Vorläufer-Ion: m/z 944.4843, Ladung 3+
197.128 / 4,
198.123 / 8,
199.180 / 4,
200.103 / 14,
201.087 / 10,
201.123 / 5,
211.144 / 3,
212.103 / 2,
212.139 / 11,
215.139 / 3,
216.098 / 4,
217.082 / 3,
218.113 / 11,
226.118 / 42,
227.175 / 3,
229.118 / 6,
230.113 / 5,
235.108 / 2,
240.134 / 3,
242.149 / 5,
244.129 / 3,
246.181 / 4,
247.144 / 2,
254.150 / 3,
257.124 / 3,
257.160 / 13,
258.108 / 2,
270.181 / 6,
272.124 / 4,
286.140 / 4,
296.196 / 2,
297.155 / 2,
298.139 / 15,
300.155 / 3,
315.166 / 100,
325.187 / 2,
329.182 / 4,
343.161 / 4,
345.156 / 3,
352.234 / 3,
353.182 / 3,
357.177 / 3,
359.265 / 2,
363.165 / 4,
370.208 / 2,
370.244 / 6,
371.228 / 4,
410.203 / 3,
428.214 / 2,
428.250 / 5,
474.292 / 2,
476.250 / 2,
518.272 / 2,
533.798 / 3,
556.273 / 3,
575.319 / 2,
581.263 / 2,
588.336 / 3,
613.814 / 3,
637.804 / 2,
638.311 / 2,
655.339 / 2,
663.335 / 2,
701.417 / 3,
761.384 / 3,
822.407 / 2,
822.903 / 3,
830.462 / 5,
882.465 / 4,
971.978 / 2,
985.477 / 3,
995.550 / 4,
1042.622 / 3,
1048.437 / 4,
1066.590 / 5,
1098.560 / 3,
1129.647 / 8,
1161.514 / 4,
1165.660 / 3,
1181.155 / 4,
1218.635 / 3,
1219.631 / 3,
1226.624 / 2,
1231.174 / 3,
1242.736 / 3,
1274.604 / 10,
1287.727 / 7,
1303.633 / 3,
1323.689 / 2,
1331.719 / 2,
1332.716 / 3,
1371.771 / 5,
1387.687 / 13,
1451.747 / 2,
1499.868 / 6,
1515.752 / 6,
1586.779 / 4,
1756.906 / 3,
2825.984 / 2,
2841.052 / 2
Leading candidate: STTPM(ox)DGRADLLIQAGLGEVFSQIPQA
Estimated confidence: very likely, 90%
Modified residues: oxidation on M5
Elemental formula: C122H199N33O42S
Calculated mass: 2830.4171 Da
Share of listed intensity explained: 47%
Bonds covered: 11 of 26
Protein match: NAD-dependent protein deacetylase (cobB, C7G9A6)
Protein positions: 216-242
Organism: Roseburia intestinalis
Observed mass: 2830.431 Da
Order taken from the database: S1-D10, L17-E19, V20-Q23, Q26-A27
Identified fragments: 200.103 y2-18 | 201.087 y2-17 | 218.113 y2 | 242.149 int. AGL | 257.124 int. QAG | 272.124 b3-18 | 286.140 int. GEV | 297.155 y3-18 | 298.139 y3-17 | 300.155 int. TTP | 315.166 y3 | 329.182 int. SQI | 345.156 int. FSQ-18 | 357.177 int. GLGE | 363.165 int. FSQ | 370.208 int. IQAG | 428.250 y4 | 476.250 int. FSQI | 581.263 b11^2+ | 637.804 b12^2+ | 638.311 b12^2+ iso1 | 822.407 b16^2+ | 822.903 b16^2+ iso1 | 971.978 b19^2+ | 1048.437 b10 | 1161.514 b11 | 1274.604 b12 | 1323.689 b13-64 | 1387.687 b13 | 1451.747 b14-64 | 1515.752 b14 | 1586.779 b15

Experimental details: The sample is from Roseburia intestinalis L1-82. The study asks how the gut Firmicute Roseburia intestinalis degrades dietary β-mannans. Cultures grown on YCFA with glucose or acetylated galactoglucomannan (AcGGM) as sole carbon source were compared by label-free proteomics of gel-fractionated proteins. The proteins had been digested by trypsin. Acquisition: HCD on Q Exactive.